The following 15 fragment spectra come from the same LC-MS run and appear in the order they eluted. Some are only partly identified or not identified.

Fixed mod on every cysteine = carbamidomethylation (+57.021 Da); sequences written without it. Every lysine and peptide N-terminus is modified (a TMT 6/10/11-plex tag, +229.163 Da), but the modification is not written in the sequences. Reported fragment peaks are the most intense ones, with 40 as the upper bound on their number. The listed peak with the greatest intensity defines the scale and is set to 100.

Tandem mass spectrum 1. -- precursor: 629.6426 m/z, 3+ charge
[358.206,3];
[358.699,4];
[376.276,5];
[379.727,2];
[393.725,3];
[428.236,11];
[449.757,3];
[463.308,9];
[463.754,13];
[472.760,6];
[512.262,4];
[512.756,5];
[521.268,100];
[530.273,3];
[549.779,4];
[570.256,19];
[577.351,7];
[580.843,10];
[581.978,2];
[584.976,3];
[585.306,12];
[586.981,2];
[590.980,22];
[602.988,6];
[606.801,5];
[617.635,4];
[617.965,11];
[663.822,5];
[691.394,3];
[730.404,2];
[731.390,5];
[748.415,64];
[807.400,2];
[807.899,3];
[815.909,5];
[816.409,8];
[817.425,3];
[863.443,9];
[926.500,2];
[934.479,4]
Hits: {"RQSNAS[Phospho]AN[Deamidated]GNNSK": 0.90}
Fragment assignments:
[358.206,3] = b_4(2+);
[358.699,4] = unassigned;
[376.276,5] = y_1;
[379.727,2] = unassigned;
[393.725,3] = b_5(2+);
[428.236,11] = b_6-H3PO4(2+);
[449.757,3] = unassigned;
[463.308,9] = y_2;
[463.754,13] = b_7-H3PO4(2+);
[472.760,6] = unassigned;
[512.262,4] = unassigned;
[512.756,5] = unassigned;
[521.268,100] = b_8-H3PO4(2+);
[530.273,3] = unassigned;
[549.779,4] = b_9-H3PO4(2+);
[570.256,19] = b_8(2+);
[577.351,7] = y_3;
[580.843,10] = unassigned;
[581.978,2] = unassigned;
[584.976,3] = unassigned;
[585.306,12] = unassigned;
[586.981,2] = unassigned;
[590.980,22] = unassigned;
[602.988,6] = unassigned;
[606.801,5] = b_10-H3PO4(2+);
[617.635,4] = unassigned;
[617.965,11] = unassigned;
[663.822,5] = b_11-H3PO4(2+);
[691.394,3] = y_4;
[730.404,2] = y_5-H2O;
[731.390,5] = y_5-NH3;
[748.415,64] = y_5;
[807.400,2] = unassigned;
[807.899,3] = unassigned;
[815.909,5] = unassigned;
[816.409,8] = unassigned;
[817.425,3] = unassigned;
[863.443,9] = y_6;
[926.500,2] = b_7-H3PO4;
[934.479,4] = y_7

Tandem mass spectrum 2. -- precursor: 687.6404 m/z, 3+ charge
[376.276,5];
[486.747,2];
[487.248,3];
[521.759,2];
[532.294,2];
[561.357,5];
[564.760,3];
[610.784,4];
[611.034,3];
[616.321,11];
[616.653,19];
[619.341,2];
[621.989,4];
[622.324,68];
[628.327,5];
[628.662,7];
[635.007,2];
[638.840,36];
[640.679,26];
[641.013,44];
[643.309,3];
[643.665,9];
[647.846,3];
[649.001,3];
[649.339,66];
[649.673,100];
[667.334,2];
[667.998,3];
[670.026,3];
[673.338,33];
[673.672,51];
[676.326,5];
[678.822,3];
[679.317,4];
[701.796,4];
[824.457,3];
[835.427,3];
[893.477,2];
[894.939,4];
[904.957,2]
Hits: {"SNTPS[Phospho]HHS[Phospho]FDNAK via the M+1 peak": 0.60}
Fragment assignments:
[376.276,5] = y_1;
[486.747,2] = b_7-H3PO4(2+);
[487.248,3] = b_7-H3PO4(2+) 13C;
[521.759,2] = unassigned;
[532.294,2] = b_3;
[561.357,5] = y_3;
[564.760,3] = unassigned;
[610.784,4] = unassigned;
[611.034,3] = unassigned;
[616.321,11] = unassigned;
[616.653,19] = unassigned;
[619.341,2] = unassigned;
[621.989,4] = unassigned;
[622.324,68] = unassigned;
[628.327,5] = unassigned;
[628.662,7] = unassigned;
[635.007,2] = unassigned;
[638.840,36] = unassigned;
[640.679,26] = unassigned;
[641.013,44] = unassigned;
[643.309,3] = unassigned;
[643.665,9] = unassigned;
[647.846,3] = unassigned;
[649.001,3] = unassigned;
[649.339,66] = unassigned;
[649.673,100] = unassigned;
[667.334,2] = unassigned;
[667.998,3] = unassigned;
[670.026,3] = unassigned;
[673.338,33] = unassigned;
[673.672,51] = unassigned;
[676.326,5] = unassigned;
[678.822,3] = unassigned;
[679.317,4] = unassigned;
[701.796,4] = unassigned;
[824.457,3] = unassigned;
[835.427,3] = b_6-H3PO4;
[893.477,2] = unassigned;
[894.939,4] = unassigned;
[904.957,2] = unassigned

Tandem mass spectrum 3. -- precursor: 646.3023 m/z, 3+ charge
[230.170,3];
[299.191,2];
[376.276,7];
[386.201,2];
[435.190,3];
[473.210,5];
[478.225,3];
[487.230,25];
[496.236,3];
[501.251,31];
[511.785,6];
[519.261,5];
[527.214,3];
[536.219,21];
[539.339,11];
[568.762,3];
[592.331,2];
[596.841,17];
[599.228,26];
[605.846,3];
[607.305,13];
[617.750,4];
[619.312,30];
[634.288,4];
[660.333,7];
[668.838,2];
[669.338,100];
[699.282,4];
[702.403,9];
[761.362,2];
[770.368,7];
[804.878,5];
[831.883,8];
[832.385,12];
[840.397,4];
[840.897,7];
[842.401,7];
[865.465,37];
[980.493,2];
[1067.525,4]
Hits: {"S[Phospho]SDNRSDYYYK via the M+1 peak": 0.85, "SS[Phospho]DNRSDYYYK via the M+1 peak": 0.15}
These differ only in where the modification sits.
Fragment assignments for the first candidate:
[230.170,3] = intact tag;
[299.191,2] = unassigned;
[376.276,7] = y_1;
[386.201,2] = b_5-H3PO4(2+);
[435.190,3] = b_5(2+);
[473.210,5] = int SDNR;
[478.225,3] = unassigned;
[487.230,25] = b_7-H3PO4(2+);
[496.236,3] = unassigned;
[501.251,31] = b_3-H3PO4;
[511.785,6] = unassigned;
[519.261,5] = unassigned;
[527.214,3] = b_7-H2O(2+);
[536.219,21] = b_7(2+);
[539.339,11] = y_2;
[568.762,3] = b_8-H3PO4(2+);
[592.331,2] = unassigned;
[596.841,17] = unassigned;
[599.228,26] = b_3;
[605.846,3] = unassigned;
[607.305,13] = unassigned;
[617.750,4] = b_8(2+);
[619.312,30] = unassigned;
[634.288,4] = unassigned;
[660.333,7] = y_8-H2O(2+);
[668.838,2] = unassigned;
[669.338,100] = y_8(2+);
[699.282,4] = b_9(2+);
[702.403,9] = y_3;
[761.362,2] = y_10-H2O(2+);
[770.368,7] = y_10(2+);
[804.878,5] = unassigned;
[831.883,8] = unassigned;
[832.385,12] = unassigned;
[840.397,4] = unassigned;
[840.897,7] = unassigned;
[842.401,7] = unassigned;
[865.465,37] = y_4;
[980.493,2] = y_5;
[1067.525,4] = y_6

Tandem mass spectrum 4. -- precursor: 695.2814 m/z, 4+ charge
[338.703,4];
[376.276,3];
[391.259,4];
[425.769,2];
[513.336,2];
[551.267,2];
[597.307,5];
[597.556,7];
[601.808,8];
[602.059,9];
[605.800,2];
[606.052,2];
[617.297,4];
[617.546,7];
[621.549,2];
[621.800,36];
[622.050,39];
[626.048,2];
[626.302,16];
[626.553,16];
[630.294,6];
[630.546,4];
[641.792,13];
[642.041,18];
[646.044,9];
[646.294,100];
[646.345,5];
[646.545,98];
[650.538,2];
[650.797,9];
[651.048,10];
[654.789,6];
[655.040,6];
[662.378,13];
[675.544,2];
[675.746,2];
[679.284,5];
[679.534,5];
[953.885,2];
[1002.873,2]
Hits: {"GKHS[Phospho]S[Phospho]S[Phospho]NNS[Phospho]YM[Oxidation]DYHK": 0.70}
Fragment assignments:
[338.703,4] = y_3(2+);
[376.276,3] = y_1;
[391.259,4] = b_3(2+);
[425.769,2] = b_4-H3PO4(2+);
[513.336,2] = y_2;
[551.267,2] = y_6(2+);
[597.307,5] = unassigned;
[597.556,7] = unassigned;
[601.808,8] = unassigned;
[602.059,9] = unassigned;
[605.800,2] = unassigned;
[606.052,2] = unassigned;
[617.297,4] = unassigned;
[617.546,7] = unassigned;
[621.549,2] = unassigned;
[621.800,36] = unassigned;
[622.050,39] = unassigned;
[626.048,2] = unassigned;
[626.302,16] = unassigned;
[626.553,16] = unassigned;
[630.294,6] = unassigned;
[630.546,4] = unassigned;
[641.792,13] = unassigned;
[642.041,18] = unassigned;
[646.044,9] = unassigned;
[646.294,100] = unassigned;
[646.345,5] = unassigned;
[646.545,98] = unassigned;
[650.538,2] = unassigned;
[650.797,9] = unassigned;
[651.048,10] = unassigned;
[654.789,6] = unassigned;
[655.040,6] = unassigned;
[662.378,13] = unassigned;
[675.544,2] = unassigned;
[675.746,2] = unassigned;
[679.284,5] = p-CH4SO(4+);
[679.534,5] = p-CH4SO(4+) 13C;
[953.885,2] = unassigned;
[1002.873,2] = b_12-H3PO4(2+)

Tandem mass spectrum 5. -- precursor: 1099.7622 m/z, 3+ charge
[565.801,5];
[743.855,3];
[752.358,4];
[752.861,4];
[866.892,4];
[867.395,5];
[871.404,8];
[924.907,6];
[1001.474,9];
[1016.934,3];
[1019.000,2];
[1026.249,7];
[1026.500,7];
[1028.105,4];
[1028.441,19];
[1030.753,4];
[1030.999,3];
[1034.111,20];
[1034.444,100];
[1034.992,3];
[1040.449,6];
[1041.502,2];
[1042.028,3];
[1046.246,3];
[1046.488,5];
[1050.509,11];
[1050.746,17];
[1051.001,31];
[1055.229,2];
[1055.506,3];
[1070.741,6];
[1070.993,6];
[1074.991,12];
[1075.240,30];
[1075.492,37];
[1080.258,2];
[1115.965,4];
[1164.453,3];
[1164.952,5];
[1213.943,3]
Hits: {"SYFEDS[Phospho]ES[Phospho]DDNDEEDEHRNSMK via the M+1 peak": 0.60}
Fragment assignments:
[565.801,5] = y_7(2+);
[743.855,3] = y_10-NH3(2+);
[752.358,4] = y_10(2+);
[752.861,4] = y_10(2+) 13C;
[866.892,4] = y_12(2+);
[867.395,5] = y_12(2+) 13C;
[871.404,8] = b_5;
[924.907,6] = unassigned;
[1001.474,9] = unassigned;
[1016.934,3] = unassigned;
[1019.000,2] = unassigned;
[1026.249,7] = unassigned;
[1026.500,7] = unassigned;
[1028.105,4] = unassigned;
[1028.441,19] = unassigned;
[1030.753,4] = unassigned;
[1030.999,3] = unassigned;
[1034.111,20] = unassigned;
[1034.444,100] = unassigned;
[1034.992,3] = unassigned;
[1040.449,6] = unassigned;
[1041.502,2] = unassigned;
[1042.028,3] = unassigned;
[1046.246,3] = unassigned;
[1046.488,5] = unassigned;
[1050.509,11] = unassigned;
[1050.746,17] = unassigned;
[1051.001,31] = unassigned;
[1055.229,2] = unassigned;
[1055.506,3] = unassigned;
[1070.741,6] = unassigned;
[1070.993,6] = unassigned;
[1074.991,12] = unassigned;
[1075.240,30] = unassigned;
[1075.492,37] = unassigned;
[1080.258,2] = unassigned;
[1115.965,4] = unassigned;
[1164.453,3] = y_17-H3PO4(2+);
[1164.952,5] = y_17-H3PO4(2+) 13C;
[1213.943,3] = unassigned

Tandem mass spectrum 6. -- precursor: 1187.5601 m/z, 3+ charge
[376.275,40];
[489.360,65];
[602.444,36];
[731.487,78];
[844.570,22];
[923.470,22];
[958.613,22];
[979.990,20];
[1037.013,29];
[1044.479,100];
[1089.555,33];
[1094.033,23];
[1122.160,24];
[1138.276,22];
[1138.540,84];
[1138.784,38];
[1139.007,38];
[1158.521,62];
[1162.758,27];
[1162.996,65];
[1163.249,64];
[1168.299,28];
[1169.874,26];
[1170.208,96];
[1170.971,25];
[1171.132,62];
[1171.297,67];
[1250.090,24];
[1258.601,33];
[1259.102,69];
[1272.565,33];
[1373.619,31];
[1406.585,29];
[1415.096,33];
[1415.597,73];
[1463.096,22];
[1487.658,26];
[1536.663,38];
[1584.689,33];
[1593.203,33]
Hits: {"DNNENDINNTNNNNNNSNNNDNIEILK via the M+1 peak": 0.90}
Fragment assignments:
[376.275,40] = y_1;
[489.360,65] = y_2;
[602.444,36] = y_3;
[731.487,78] = y_4;
[844.570,22] = y_5;
[923.470,22] = unassigned;
[958.613,22] = y_6;
[979.990,20] = y_15(2+);
[1037.013,29] = y_16(2+);
[1044.479,100] = b_7;
[1089.555,33] = unassigned;
[1094.033,23] = y_17(2+);
[1122.160,24] = unassigned;
[1138.276,22] = unassigned;
[1138.540,84] = unassigned;
[1138.784,38] = unassigned;
[1139.007,38] = unassigned;
[1158.521,62] = b_8;
[1162.758,27] = unassigned;
[1162.996,65] = unassigned;
[1163.249,64] = unassigned;
[1168.299,28] = unassigned;
[1169.874,26] = unassigned;
[1170.208,96] = unassigned;
[1170.971,25] = unassigned;
[1171.132,62] = unassigned;
[1171.297,67] = unassigned;
[1250.090,24] = y_20-NH3(2+);
[1258.601,33] = y_20(2+);
[1259.102,69] = y_20(2+) 13C;
[1272.565,33] = b_9;
[1373.619,31] = b_10;
[1406.585,29] = unassigned;
[1415.096,33] = unassigned;
[1415.597,73] = unassigned;
[1463.096,22] = unassigned;
[1487.658,26] = b_11;
[1536.663,38] = unassigned;
[1584.689,33] = unassigned;
[1593.203,33] = unassigned

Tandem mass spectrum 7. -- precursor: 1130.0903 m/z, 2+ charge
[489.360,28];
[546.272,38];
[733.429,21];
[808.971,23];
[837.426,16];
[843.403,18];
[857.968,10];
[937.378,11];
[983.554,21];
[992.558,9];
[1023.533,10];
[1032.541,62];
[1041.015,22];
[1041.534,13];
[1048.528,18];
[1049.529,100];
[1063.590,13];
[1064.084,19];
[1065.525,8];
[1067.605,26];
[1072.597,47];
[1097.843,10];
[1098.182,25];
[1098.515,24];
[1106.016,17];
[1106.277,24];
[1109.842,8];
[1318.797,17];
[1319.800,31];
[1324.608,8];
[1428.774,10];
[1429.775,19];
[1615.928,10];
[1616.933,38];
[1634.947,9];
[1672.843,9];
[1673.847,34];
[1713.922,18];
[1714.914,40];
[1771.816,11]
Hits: {"SNN[Deamidated]S[Phospho]IDLKDEDIK": 0.35}
Fragment assignments:
[489.360,28] = y_2;
[546.272,38] = b_3;
[733.429,21] = y_4;
[808.971,23] = unassigned;
[837.426,16] = unassigned;
[843.403,18] = b_6-H3PO4;
[857.968,10] = unassigned;
[937.378,11] = unassigned;
[983.554,21] = unassigned;
[992.558,9] = unassigned;
[1023.533,10] = unassigned;
[1032.541,62] = unassigned;
[1041.015,22] = unassigned;
[1041.534,13] = unassigned;
[1048.528,18] = unassigned;
[1049.529,100] = unassigned;
[1063.590,13] = unassigned;
[1064.084,19] = unassigned;
[1065.525,8] = unassigned;
[1067.605,26] = unassigned;
[1072.597,47] = unassigned;
[1097.843,10] = unassigned;
[1098.182,25] = unassigned;
[1098.515,24] = unassigned;
[1106.016,17] = unassigned;
[1106.277,24] = unassigned;
[1109.842,8] = unassigned;
[1318.797,17] = y_7;
[1319.800,31] = unassigned;
[1324.608,8] = unassigned;
[1428.774,10] = b_9-H3PO4;
[1429.775,19] = unassigned;
[1615.928,10] = y_10-H3PO4;
[1616.933,38] = unassigned;
[1634.947,9] = unassigned;
[1672.843,9] = b_11-H3PO4;
[1673.847,34] = unassigned;
[1713.922,18] = y_10;
[1714.914,40] = unassigned;
[1771.816,11] = unassigned

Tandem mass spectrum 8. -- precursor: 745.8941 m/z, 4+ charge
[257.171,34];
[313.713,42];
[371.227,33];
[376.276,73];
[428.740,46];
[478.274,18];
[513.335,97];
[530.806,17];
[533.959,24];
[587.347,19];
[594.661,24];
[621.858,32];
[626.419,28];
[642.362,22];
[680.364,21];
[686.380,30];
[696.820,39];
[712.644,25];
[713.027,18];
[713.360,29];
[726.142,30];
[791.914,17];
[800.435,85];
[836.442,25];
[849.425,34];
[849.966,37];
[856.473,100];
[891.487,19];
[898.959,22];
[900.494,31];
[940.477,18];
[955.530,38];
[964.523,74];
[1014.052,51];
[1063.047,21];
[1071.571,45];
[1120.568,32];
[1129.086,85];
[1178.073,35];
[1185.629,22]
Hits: {"NEETKLS[Phospho]EIDVTQVN[Deamidated]DIHK": 0.90}
Fragment assignments:
[257.171,34] = y_2(2+);
[313.713,42] = y_3(2+);
[371.227,33] = y_4(2+);
[376.276,73] = y_1;
[428.740,46] = y_5(2+);
[478.274,18] = y_6(2+);
[513.335,97] = y_2;
[530.806,17] = b_5(2+);
[533.959,24] = unassigned;
[587.347,19] = b_6(2+);
[594.661,24] = unassigned;
[621.858,32] = b_7-H3PO4(2+);
[626.419,28] = y_3;
[642.362,22] = y_9(2+);
[680.364,21] = unassigned;
[686.380,30] = b_8-H3PO4(2+);
[696.820,39] = unassigned;
[712.644,25] = unassigned;
[713.027,18] = unassigned;
[713.360,29] = unassigned;
[726.142,30] = unassigned;
[791.914,17] = b_9(2+);
[800.435,85] = b_10-H3PO4(2+);
[836.442,25] = unassigned;
[849.425,34] = b_10(2+);
[849.966,37] = b_11-H3PO4(2+);
[856.473,100] = y_5;
[891.487,19] = unassigned;
[898.959,22] = b_11(2+);
[900.494,31] = b_12-H3PO4(2+);
[940.477,18] = b_12-H2O(2+);
[955.530,38] = unassigned;
[964.523,74] = b_13-H3PO4(2+);
[1014.052,51] = b_14-H3PO4(2+);
[1063.047,21] = b_14(2+);
[1071.571,45] = b_15-H3PO4(2+);
[1120.568,32] = b_15(2+);
[1129.086,85] = b_16-H3PO4(2+);
[1178.073,35] = b_16(2+);
[1185.629,22] = b_17-H3PO4(2+)

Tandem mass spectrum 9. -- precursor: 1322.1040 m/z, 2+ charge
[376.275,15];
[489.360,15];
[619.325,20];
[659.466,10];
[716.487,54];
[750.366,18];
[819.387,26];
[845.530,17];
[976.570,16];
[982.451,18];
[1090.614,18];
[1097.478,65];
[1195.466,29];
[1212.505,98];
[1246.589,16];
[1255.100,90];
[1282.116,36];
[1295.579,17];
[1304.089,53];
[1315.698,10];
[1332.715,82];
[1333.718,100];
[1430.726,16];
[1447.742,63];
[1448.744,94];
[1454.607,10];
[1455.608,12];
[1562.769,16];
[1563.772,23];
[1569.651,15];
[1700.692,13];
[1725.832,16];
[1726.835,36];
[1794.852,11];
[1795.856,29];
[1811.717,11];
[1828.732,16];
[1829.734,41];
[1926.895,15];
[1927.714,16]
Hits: {"SSTNMS[Phospho]YDDNQNMEGGLLK via the M+1 peak": 0.99}
Fragment assignments:
[376.275,15] = y_1;
[489.360,15] = y_2;
[619.325,20] = b_4;
[659.466,10] = y_4;
[716.487,54] = y_5;
[750.366,18] = b_5;
[819.387,26] = b_6-H3PO4;
[845.530,17] = y_6;
[976.570,16] = y_7;
[982.451,18] = b_7-H3PO4;
[1090.614,18] = y_8;
[1097.478,65] = b_8-H3PO4;
[1195.466,29] = unassigned;
[1212.505,98] = b_9-H3PO4;
[1246.589,16] = unassigned;
[1255.100,90] = unassigned;
[1282.116,36] = unassigned;
[1295.579,17] = unassigned;
[1304.089,53] = unassigned;
[1315.698,10] = y_10-NH3;
[1332.715,82] = y_10;
[1333.718,100] = y_10 13C;
[1430.726,16] = y_11-NH3;
[1447.742,63] = y_11;
[1448.744,94] = y_11 13C;
[1454.607,10] = b_11-H3PO4;
[1455.608,12] = b_11-H3PO4 13C;
[1562.769,16] = y_12;
[1563.772,23] = y_12 13C;
[1569.651,15] = unassigned;
[1700.692,13] = unassigned;
[1725.832,16] = y_13;
[1726.835,36] = y_13 13C;
[1794.852,11] = y_14-H3PO4;
[1795.856,29] = y_14-H3PO4 13C;
[1811.717,11] = unassigned;
[1828.732,16] = b_14-H3PO4;
[1829.734,41] = b_14-H3PO4 13C;
[1926.895,15] = unassigned;
[1927.714,16] = unassigned

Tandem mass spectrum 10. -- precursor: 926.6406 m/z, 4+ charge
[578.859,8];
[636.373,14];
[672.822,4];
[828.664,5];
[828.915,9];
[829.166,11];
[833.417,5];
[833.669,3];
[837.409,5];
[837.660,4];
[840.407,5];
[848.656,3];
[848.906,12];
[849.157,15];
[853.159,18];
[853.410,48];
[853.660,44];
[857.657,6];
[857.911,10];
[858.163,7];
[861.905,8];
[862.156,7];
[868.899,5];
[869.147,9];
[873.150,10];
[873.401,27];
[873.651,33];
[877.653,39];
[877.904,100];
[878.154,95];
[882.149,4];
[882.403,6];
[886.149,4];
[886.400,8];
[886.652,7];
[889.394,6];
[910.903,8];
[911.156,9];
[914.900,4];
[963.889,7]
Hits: {"KNILNDDGS[Phospho]S[Phospho]DGNDT[Phospho]DVHS[Phospho]M[Oxidation]FDRK": 0.55}
Fragment assignments:
[578.859,8] = b_6(2+);
[636.373,14] = b_7(2+);
[672.822,4] = y_8(2+);
[828.664,5] = unassigned;
[828.915,9] = unassigned;
[829.166,11] = unassigned;
[833.417,5] = unassigned;
[833.669,3] = unassigned;
[837.409,5] = unassigned;
[837.660,4] = unassigned;
[840.407,5] = b_11-H3PO4(2+);
[848.656,3] = unassigned;
[848.906,12] = unassigned;
[849.157,15] = unassigned;
[853.159,18] = unassigned;
[853.410,48] = unassigned;
[853.660,44] = unassigned;
[857.657,6] = unassigned;
[857.911,10] = unassigned;
[858.163,7] = unassigned;
[861.905,8] = unassigned;
[862.156,7] = unassigned;
[868.899,5] = unassigned;
[869.147,9] = unassigned;
[873.150,10] = unassigned;
[873.401,27] = unassigned;
[873.651,33] = unassigned;
[877.653,39] = unassigned;
[877.904,100] = unassigned;
[878.154,95] = unassigned;
[882.149,4] = unassigned;
[882.403,6] = unassigned;
[886.149,4] = unassigned;
[886.400,8] = unassigned;
[886.652,7] = unassigned;
[889.394,6] = b_11(2+);
[910.903,8] = unassigned;
[911.156,9] = unassigned;
[914.900,4] = y_13-H3PO4(2+);
[963.889,7] = y_13(2+)

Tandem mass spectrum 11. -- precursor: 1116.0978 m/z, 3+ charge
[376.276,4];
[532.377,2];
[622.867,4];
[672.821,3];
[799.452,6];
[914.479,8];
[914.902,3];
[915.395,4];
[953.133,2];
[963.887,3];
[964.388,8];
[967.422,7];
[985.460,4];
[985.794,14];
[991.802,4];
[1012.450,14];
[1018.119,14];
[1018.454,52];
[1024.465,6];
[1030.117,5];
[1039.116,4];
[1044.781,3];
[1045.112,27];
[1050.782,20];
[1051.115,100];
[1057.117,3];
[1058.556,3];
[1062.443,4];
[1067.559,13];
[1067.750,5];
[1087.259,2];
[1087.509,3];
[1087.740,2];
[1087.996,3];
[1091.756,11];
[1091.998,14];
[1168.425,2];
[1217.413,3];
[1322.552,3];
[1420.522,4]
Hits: {"NILNDDGS[Phospho]S[Phospho]DGNDT[Phospho]DVHS[Phospho]M[Oxidation]FDRK": 0.85}
Fragment assignments:
[376.276,4] = y_1;
[532.377,2] = y_2;
[622.867,4] = unassigned;
[672.821,3] = y_8(2+);
[799.452,6] = b_5;
[914.479,8] = b_6;
[914.902,3] = y_13-H3PO4(2+);
[915.395,4] = y_13-H3PO4(2+) 13C;
[953.133,2] = unassigned;
[963.887,3] = y_13(2+);
[964.388,8] = y_13(2+) 13C;
[967.422,7] = unassigned;
[985.460,4] = unassigned;
[985.794,14] = unassigned;
[991.802,4] = unassigned;
[1012.450,14] = unassigned;
[1018.119,14] = unassigned;
[1018.454,52] = unassigned;
[1024.465,6] = unassigned;
[1030.117,5] = unassigned;
[1039.116,4] = unassigned;
[1044.781,3] = unassigned;
[1045.112,27] = unassigned;
[1050.782,20] = unassigned;
[1051.115,100] = unassigned;
[1057.117,3] = unassigned;
[1058.556,3] = unassigned;
[1062.443,4] = unassigned;
[1067.559,13] = unassigned;
[1067.750,5] = unassigned;
[1087.259,2] = unassigned;
[1087.509,3] = unassigned;
[1087.740,2] = unassigned;
[1087.996,3] = unassigned;
[1091.756,11] = unassigned;
[1091.998,14] = unassigned;
[1168.425,2] = unassigned;
[1217.413,3] = unassigned;
[1322.552,3] = b_10-H3PO4;
[1420.522,4] = b_10

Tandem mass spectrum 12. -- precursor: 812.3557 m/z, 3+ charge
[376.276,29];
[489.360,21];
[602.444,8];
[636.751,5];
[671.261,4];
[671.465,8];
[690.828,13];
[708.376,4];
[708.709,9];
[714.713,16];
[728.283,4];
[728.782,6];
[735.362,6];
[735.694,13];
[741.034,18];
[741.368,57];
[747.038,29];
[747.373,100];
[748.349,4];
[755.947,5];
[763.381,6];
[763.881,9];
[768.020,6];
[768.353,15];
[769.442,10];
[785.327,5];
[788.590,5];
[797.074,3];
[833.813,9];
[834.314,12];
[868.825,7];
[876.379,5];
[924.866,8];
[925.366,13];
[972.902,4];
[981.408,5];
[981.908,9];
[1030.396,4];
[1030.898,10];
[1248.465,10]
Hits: {"YHMNSS[Phospho]ENS[Phospho]NLS[Phospho]LLK": 0.30, "YHMNS[Phospho]SENS[Phospho]NLS[Phospho]LLK": 0.25, "Y[Phospho]HMNSSENS[Phospho]NLS[Phospho]LLK": 0.25}
These differ only in where the modification sits.
Fragment assignments for the first candidate:
[376.276,29] = y_1;
[489.360,21] = y_2;
[602.444,8] = y_3;
[636.751,5] = b_8(2+);
[671.261,4] = b_9-H3PO4(2+);
[671.465,8] = y_4-H3PO4;
[690.828,13] = unassigned;
[708.376,4] = unassigned;
[708.709,9] = unassigned;
[714.713,16] = unassigned;
[728.283,4] = b_10-H3PO4(2+);
[728.782,6] = b_10-H3PO4(2+) 13C;
[735.362,6] = unassigned;
[735.694,13] = unassigned;
[741.034,18] = unassigned;
[741.368,57] = unassigned;
[747.038,29] = unassigned;
[747.373,100] = unassigned;
[748.349,4] = unassigned;
[755.947,5] = unassigned;
[763.381,6] = unassigned;
[763.881,9] = unassigned;
[768.020,6] = unassigned;
[768.353,15] = unassigned;
[769.442,10] = y_4;
[785.327,5] = unassigned;
[788.590,5] = unassigned;
[797.074,3] = unassigned;
[833.813,9] = b_11(2+);
[834.314,12] = b_11(2+) 13C;
[868.825,7] = unassigned;
[876.379,5] = unassigned;
[924.866,8] = b_13-H3PO4(2+);
[925.366,13] = b_13-H3PO4(2+) 13C;
[972.902,4] = unassigned;
[981.408,5] = b_14-H3PO4(2+);
[981.908,9] = b_14-H3PO4(2+) 13C;
[1030.396,4] = b_14(2+);
[1030.898,10] = b_14(2+) 13C;
[1248.465,10] = unassigned

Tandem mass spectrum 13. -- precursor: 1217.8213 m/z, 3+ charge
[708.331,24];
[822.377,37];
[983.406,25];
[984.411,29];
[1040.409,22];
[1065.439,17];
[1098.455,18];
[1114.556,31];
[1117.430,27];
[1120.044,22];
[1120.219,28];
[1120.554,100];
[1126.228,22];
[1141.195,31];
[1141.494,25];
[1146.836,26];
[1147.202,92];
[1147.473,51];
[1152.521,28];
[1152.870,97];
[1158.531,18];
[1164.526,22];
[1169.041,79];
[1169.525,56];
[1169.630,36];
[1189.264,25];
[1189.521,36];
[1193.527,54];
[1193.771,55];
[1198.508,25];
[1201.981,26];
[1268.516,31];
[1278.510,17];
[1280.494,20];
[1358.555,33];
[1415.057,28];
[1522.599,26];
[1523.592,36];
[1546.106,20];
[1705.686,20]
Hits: {"SQNNAS[Phospho]GENFSQMNFYNQYS[Phospho]GANFEQER via the M+1 peak": 0.40, "S[Phospho]QNNASGENFSQMNFYNQYS[Phospho]GANFEQER via the M+1 peak": 0.15}
These differ only in where the modification sits.
Fragment assignments for the first candidate:
[708.331,24] = y_5;
[822.377,37] = y_6;
[983.406,25] = unassigned;
[984.411,29] = unassigned;
[1040.409,22] = unassigned;
[1065.439,17] = unassigned;
[1098.455,18] = unassigned;
[1114.556,31] = unassigned;
[1117.430,27] = y_9;
[1120.044,22] = unassigned;
[1120.219,28] = unassigned;
[1120.554,100] = unassigned;
[1126.228,22] = unassigned;
[1141.195,31] = unassigned;
[1141.494,25] = unassigned;
[1146.836,26] = unassigned;
[1147.202,92] = unassigned;
[1147.473,51] = unassigned;
[1152.521,28] = unassigned;
[1152.870,97] = unassigned;
[1158.531,18] = unassigned;
[1164.526,22] = unassigned;
[1169.041,79] = unassigned;
[1169.525,56] = unassigned;
[1169.630,36] = unassigned;
[1189.264,25] = unassigned;
[1189.521,36] = unassigned;
[1193.527,54] = unassigned;
[1193.771,55] = unassigned;
[1198.508,25] = unassigned;
[1201.981,26] = unassigned;
[1268.516,31] = y_20-H2O(2+);
[1278.510,17] = unassigned;
[1280.494,20] = y_10;
[1358.555,33] = b_10;
[1415.057,28] = unassigned;
[1522.599,26] = y_12;
[1523.592,36] = y_12 13C;
[1546.106,20] = unassigned;
[1705.686,20] = unassigned

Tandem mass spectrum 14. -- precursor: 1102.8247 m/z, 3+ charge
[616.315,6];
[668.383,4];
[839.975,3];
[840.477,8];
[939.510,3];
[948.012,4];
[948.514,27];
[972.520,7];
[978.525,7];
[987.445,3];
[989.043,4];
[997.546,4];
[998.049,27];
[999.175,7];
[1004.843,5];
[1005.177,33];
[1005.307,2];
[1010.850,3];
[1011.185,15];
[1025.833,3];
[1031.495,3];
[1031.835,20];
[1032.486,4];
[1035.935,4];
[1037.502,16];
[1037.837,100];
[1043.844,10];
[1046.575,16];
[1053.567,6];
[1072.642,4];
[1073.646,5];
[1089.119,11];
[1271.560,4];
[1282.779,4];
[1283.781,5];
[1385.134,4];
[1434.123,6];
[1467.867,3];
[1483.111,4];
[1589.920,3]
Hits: no peptide assigned

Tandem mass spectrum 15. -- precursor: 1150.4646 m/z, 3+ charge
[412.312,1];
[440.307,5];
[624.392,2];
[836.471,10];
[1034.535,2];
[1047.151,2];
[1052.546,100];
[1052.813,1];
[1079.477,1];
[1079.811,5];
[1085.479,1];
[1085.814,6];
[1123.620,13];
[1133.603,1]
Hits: none found

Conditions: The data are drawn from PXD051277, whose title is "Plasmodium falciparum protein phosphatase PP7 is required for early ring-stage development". The sample material stems from Plasmodium falciparum 3D7. Saponin-lysed schizont pellets, urea lysis, LysC/trypsin digestion, TMT10plex labelling and pooling, SMOAC (TiO2 then Fe-NTA) phosphopeptide enrichment, basic reversed-phase fractionation; Orbitrap Eclipse with HCD MS2 or SPS-MS3 acquisition. Recorded for this sample: strain: 3D7 DiCre PP7-HA:loxP; material: schizonts (saponin-lysed parasite pellet); medium: RPMI 1640 with Albumax II in human erythrocytes; extract: SMOAC phosphopeptide enrichment, basic reversed-phase fractionation; tmt channels: vehicle (DMSO) vs rapamycin-induced PP7 disruption, 5 each; fraction: fraction 4. Protease: trypsin. The mass spectrometer used was Orbitrap Eclipse, with CID as the fragmentation method.